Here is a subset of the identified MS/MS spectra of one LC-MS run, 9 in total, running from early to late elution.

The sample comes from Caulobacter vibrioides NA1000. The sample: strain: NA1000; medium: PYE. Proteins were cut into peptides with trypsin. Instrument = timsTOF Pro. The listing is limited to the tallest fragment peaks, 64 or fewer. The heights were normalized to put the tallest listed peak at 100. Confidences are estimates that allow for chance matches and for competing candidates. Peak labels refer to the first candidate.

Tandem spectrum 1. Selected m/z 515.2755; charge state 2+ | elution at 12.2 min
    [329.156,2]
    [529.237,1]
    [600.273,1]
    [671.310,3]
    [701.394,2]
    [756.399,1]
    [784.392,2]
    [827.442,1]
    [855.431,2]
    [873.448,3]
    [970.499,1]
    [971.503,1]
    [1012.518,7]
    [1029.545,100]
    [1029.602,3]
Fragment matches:
b3 329.16
b5 529.24
b6 600.27
b7 671.31
y7 701.39
a8 756.40
b8 784.39
b9 855.43
y9 873.45
p 1029.55
Assignment: RGDAEAALAR - 90%
Chemical formula: C41H72N16O15
Precursor mass error: +0.1 ppm
Cleavages seen: 7 of 9
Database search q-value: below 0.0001
Organism: Caulobacter vibrioides
Measured neutral mass: 1028.536 Da

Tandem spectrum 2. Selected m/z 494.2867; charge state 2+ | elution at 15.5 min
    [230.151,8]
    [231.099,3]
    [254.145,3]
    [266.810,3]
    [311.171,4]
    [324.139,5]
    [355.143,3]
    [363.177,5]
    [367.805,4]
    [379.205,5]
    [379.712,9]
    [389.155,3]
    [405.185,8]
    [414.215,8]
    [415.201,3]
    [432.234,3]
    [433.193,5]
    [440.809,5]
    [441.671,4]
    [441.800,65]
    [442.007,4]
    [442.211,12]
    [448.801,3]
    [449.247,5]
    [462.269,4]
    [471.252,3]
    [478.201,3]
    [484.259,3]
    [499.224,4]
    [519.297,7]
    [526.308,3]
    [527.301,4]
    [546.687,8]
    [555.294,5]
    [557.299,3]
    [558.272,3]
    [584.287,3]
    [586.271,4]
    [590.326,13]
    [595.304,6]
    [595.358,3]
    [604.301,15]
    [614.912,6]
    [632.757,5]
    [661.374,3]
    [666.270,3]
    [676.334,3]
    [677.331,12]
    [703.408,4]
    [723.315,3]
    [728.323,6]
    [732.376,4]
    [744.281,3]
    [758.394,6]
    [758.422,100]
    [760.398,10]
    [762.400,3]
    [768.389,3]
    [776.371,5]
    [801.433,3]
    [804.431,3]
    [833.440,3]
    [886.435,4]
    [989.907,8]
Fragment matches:
b2 230.15
internal PAAA 311.17
y8 2+ 379.71
internal PAAAM 442.21
y5 519.30
internal PAAAML 555.29
y6 590.33
y7 661.37
y8 758.42
Assignment: TKPAAAMLGK - 90%
Chemical formula: C43H78N12O12S
Precursor mass error: +0.6 ppm
Cleavages seen: 4 of 9
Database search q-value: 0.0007
Organism: Caulobacter vibrioides
Measured neutral mass: 986.559 Da

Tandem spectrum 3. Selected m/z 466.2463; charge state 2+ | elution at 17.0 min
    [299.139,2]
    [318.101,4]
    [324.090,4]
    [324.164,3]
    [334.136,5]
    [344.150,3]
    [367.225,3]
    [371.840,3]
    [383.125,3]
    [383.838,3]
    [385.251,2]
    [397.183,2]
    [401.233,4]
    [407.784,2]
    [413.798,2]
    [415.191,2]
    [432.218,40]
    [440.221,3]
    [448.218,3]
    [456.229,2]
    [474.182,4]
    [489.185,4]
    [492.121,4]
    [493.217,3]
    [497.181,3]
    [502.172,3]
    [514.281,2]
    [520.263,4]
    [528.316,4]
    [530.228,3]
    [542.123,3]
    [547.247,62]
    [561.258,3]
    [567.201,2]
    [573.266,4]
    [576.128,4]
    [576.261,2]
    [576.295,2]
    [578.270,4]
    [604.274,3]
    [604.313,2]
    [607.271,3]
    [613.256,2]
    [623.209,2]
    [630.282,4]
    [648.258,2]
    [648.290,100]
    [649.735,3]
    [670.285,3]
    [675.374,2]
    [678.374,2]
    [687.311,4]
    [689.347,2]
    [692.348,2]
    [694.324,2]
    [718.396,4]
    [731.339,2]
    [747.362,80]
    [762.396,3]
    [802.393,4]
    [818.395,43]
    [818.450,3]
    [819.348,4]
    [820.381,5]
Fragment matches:
b4 385.25
y4-NH3 415.19
y4 432.22
y5-NH3 530.23
y5 547.25
y6-H2O 630.28
y6 648.29
y7 747.36
y8 818.40
Assignment: LAVTDAEGR - 99%
Chemical formula: C38H66N12O15
Precursor mass error: +1.1 ppm
Cleavages seen: 5 of 8
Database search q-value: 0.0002
Organism: Caulobacter vibrioides
Measured neutral mass: 930.478 Da

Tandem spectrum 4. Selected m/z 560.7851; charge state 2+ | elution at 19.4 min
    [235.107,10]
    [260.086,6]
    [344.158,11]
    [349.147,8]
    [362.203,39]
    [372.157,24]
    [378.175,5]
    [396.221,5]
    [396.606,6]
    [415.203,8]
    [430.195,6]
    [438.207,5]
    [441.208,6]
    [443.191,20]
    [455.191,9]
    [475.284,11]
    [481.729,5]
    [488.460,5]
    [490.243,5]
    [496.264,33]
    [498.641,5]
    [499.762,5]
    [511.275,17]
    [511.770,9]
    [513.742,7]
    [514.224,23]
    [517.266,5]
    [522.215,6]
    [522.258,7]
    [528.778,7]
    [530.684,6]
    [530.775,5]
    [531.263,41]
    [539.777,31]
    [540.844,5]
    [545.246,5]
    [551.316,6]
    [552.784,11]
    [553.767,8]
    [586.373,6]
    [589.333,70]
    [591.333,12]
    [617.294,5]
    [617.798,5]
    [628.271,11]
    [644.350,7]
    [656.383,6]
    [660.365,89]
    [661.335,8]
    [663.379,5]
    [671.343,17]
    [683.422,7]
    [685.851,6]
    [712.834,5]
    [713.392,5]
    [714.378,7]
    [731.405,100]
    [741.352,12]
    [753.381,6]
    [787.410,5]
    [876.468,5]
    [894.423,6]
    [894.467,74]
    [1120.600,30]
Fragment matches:
internal YA 235.11
y4 362.20
b3-H2O 372.16
b4-H2O 443.19
y5 475.28
y10 2+ 496.26
b5-H2O 514.22
y6 589.33
b6-H2O 628.27
y7 660.37
y8-H2O 713.39
y8-NH3 714.38
y8 731.41
b7-H2O 741.35
y9 894.47
Assignment: EPYAANIAGSK - 99%
Chemical formula: C49H77N13O17
Precursor mass error: -0.3 ppm
Cleavages seen: 7 of 10
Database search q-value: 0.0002
Organism: Caulobacter vibrioides
Measured neutral mass: 1119.556 Da

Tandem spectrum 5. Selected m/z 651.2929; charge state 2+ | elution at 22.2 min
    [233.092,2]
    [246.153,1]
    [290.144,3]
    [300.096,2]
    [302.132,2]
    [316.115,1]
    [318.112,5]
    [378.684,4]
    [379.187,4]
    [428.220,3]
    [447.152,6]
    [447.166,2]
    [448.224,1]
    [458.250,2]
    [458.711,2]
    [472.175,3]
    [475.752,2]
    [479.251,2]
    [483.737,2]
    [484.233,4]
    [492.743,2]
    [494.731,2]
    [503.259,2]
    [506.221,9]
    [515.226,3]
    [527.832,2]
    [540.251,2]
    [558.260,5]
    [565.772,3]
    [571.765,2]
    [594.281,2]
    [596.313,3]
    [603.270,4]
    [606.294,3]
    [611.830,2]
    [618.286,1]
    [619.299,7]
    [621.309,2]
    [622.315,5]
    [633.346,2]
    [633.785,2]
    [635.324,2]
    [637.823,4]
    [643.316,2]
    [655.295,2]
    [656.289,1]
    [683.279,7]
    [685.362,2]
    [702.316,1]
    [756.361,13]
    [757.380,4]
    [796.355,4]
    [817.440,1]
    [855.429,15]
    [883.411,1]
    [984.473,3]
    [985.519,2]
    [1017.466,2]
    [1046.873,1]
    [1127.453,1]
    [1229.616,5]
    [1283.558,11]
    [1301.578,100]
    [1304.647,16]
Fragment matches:
y2 290.14
b3-H2O 300.10
b3 318.11
y6 2+ 378.68
y7 2+ 428.22
b4 447.15
y8-H2O 2+ 483.74
y8-NH3 2+ 484.23
y8 2+ 492.74
y4 506.22
y9 2+ 558.26
y5 619.30
b6 683.28
y6 756.36
b7 796.36
y7 855.43
b8 883.41
y8 984.47
b10 1127.45
p 1301.58
Assignment: DAMEVHISEDR - 99%
Chemical formula: C52H84N16O21S
Precursor mass error: -0.4 ppm
Cleavages seen: 9 of 10
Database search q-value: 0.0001
Organism: Caulobacter vibrioides
Measured neutral mass: 1300.571 Da

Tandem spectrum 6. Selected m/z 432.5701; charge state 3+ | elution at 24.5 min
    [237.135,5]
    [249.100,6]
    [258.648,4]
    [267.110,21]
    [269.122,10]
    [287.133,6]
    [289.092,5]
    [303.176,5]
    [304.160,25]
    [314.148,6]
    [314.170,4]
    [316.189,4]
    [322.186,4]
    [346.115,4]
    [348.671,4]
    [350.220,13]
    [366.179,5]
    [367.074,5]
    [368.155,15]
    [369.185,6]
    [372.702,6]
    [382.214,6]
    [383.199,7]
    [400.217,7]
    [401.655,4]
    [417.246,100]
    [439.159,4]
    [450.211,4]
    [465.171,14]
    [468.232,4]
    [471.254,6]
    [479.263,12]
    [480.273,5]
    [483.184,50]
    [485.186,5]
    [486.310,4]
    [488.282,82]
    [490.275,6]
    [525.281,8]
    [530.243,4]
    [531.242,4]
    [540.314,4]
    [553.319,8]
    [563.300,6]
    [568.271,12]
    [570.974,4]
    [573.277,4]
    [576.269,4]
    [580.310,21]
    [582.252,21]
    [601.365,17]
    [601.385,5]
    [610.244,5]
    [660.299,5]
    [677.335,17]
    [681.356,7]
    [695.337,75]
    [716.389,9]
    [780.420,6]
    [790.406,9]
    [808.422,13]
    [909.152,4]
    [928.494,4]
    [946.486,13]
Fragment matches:
internal VH 237.14
internal HE-H2O 249.10
internal HE 267.11
y2-NH3 287.13
y2 304.16
internal ALE 314.17
b3 350.22
internal VHE 366.18
internal HET 368.16
y3-NH3 400.22
y3 417.25
y4-NH3 471.25
b4 479.26
internal HETD 483.18
y4 488.28
b5 580.31
y5 601.37
b6 695.34
y6 716.39
b7-H2O 790.41
b7 808.42
y8 946.49
Assignment: LVHETDLALER - 99%
Chemical formula: C56H94N16O19
Precursor mass error: +0.3 ppm
Cleavages seen: 7 of 10
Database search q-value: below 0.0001
Organism: Caulobacter vibrioides
Measured neutral mass: 1294.688 Da

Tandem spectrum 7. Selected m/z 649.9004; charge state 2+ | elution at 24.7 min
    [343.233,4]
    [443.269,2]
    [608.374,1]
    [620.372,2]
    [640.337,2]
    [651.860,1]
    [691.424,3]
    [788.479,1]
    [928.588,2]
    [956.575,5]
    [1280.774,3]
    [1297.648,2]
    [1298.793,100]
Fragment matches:
y3 343.23
b9 2+ 443.27
y6 608.37
b7 691.42
b8 788.48
b10 956.58
p 1298.79
Assignment: RPPVAVAPPAPVK - 90%
Chemical formula: C61H103N17O14
Precursor mass error: -0.6 ppm
Cleavages seen: 4 of 12
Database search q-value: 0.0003
Organism: Caulobacter vibrioides
Measured neutral mass: 1297.786 Da

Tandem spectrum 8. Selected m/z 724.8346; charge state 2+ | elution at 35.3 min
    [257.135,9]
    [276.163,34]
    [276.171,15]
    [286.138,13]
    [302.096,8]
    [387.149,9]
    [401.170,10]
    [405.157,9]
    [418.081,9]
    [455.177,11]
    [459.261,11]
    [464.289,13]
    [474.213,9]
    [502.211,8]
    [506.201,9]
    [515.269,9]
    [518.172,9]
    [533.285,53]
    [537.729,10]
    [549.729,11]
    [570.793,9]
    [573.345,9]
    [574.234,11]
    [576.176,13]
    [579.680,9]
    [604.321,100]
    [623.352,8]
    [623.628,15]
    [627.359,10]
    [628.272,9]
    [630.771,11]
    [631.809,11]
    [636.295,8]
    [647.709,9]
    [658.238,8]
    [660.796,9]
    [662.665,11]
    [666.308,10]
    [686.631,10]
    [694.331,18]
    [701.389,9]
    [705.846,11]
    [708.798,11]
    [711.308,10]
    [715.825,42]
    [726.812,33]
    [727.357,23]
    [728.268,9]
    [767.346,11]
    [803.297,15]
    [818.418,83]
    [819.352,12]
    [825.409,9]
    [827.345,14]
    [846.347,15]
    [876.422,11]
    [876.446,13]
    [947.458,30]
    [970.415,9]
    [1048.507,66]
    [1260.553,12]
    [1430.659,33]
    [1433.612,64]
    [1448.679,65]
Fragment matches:
y2 276.16
b3 286.14
b4 401.17
b5 502.21
y4-H2O 515.27
y4 533.29
y5 604.32
y11-H2O 2+ 630.77
p-H2O 2+ 715.83
b7-H2O 728.27
y7 818.42
b8-H2O 827.35
y8 947.46
y9 1048.51
y11-H2O 1260.55
Assignment: GLDDTEDVAAWTR - 99%
Chemical formula: C61H93N17O24
Precursor mass error: -2.3 ppm
Cleavages seen: 7 of 12
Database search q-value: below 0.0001
Organism: Caulobacter vibrioides
Measured neutral mass: 1447.655 Da

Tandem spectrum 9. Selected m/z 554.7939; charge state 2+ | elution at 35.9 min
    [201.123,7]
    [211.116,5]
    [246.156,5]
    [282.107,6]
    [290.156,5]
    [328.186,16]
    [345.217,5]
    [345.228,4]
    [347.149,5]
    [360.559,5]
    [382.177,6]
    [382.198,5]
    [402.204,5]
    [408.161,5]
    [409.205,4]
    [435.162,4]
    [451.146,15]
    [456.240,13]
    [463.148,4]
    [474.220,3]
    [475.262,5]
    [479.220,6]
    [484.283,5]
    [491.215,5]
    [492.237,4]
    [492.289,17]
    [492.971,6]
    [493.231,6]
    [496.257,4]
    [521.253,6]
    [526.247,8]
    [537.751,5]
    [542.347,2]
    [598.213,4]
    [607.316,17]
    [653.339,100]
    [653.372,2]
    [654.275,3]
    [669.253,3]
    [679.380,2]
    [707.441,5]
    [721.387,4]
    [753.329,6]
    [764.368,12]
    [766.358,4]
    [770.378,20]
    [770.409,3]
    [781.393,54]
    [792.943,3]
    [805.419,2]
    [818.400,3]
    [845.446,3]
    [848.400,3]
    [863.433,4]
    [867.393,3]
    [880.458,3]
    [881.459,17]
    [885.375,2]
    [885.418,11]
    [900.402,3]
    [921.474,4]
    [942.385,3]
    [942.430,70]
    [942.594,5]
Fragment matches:
a2 201.12
y2 246.16
b3 328.19
internal YFA 382.18
b4 456.24
y5 653.34
y6-NH3 764.37
y6 781.39
b7 863.43
y7 880.46
Assignment: DLVQPYFAR - 98%
Chemical formula: C52H77N13O14
Precursor mass error: +1.8 ppm
Cleavages seen: 4 of 8
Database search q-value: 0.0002
Organism: Caulobacter vibrioides
Measured neutral mass: 1107.573 Da